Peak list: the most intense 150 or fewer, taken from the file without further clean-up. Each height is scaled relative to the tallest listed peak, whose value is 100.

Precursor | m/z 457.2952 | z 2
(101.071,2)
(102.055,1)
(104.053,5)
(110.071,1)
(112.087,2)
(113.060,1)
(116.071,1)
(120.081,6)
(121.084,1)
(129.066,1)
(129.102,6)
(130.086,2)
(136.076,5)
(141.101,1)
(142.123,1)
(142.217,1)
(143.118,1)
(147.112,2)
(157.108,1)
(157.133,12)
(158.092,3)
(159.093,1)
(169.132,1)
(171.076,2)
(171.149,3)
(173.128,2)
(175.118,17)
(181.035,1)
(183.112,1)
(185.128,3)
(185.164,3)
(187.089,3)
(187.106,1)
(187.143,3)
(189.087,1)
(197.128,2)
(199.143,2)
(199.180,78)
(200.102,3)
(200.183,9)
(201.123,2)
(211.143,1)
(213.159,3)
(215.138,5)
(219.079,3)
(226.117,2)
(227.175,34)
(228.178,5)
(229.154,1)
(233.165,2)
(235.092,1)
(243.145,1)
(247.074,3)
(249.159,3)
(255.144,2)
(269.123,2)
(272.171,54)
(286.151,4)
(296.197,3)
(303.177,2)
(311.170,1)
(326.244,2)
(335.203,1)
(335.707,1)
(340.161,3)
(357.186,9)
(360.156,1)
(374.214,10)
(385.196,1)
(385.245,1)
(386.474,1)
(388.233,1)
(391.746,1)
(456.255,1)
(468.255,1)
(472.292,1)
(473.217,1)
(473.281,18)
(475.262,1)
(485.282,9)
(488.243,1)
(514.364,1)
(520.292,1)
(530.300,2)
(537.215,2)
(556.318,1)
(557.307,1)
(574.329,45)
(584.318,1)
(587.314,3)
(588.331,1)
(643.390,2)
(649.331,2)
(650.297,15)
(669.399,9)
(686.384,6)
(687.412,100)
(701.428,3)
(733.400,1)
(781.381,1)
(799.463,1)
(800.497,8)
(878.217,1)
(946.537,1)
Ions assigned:
175.12  y1 +R
303.18  y2 +Q
374.21  y3 +A
473.28  y4 +V
574.33  y5 +T
687.41  y6 +L
800.50  y7 +I
227.18  b2 +LI
157.11  y1-H2O
158.09  y1-NH3
286.15  y2-NH3
357.19  y3-NH3
556.32  y5-H2O
557.31  y5-NH3
669.40  y6-H2O
335.20  y6-H2O²⁺
391.75  y7-H2O²⁺
199.18  a2
173.13  int. TV-CO
183.11  int. TV-H2O
187.14  int. LT-CO
197.13  int. LT-H2O
200.10  int. AQ
201.12  int. TV
215.14  int. LT
385.25  int. LTVA
101.07  immonium Q
112.09  immonium R-NH3
200.18  a2 isotope
228.18  b2 isotope
Assignment: LILTVAQR
Assignment confidence: very strong
Close rivals: -
Modifications: none
Elemental formula: C41H76N12O11
Calculated mass: 912.5757 Da
Error: +0.2 ppm
Explained intensity: 65%
Backbone bonds with an ion: 7 of 7
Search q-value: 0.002
Source protein: Non-receptor tyrosine-protein kinase TYK2 (TYK2, P29597)
Residues: 483-490
Species: Homo sapiens
Neutral mass: 912.576 Da

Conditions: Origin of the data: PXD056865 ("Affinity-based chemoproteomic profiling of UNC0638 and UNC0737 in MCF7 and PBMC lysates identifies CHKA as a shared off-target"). Taxonomy: Homo sapiens. Sample details: strain: peripheral blood mononuclear cells; material: whole cell lysate; extract: affinity pull-down on immobilised UNC0965 (biotinylated UNC0638). Proteins were proteolysed with trypsin. Note that the instrument was Q Exactive. Charge deconvolution was applied to those fragments whose charge was readable.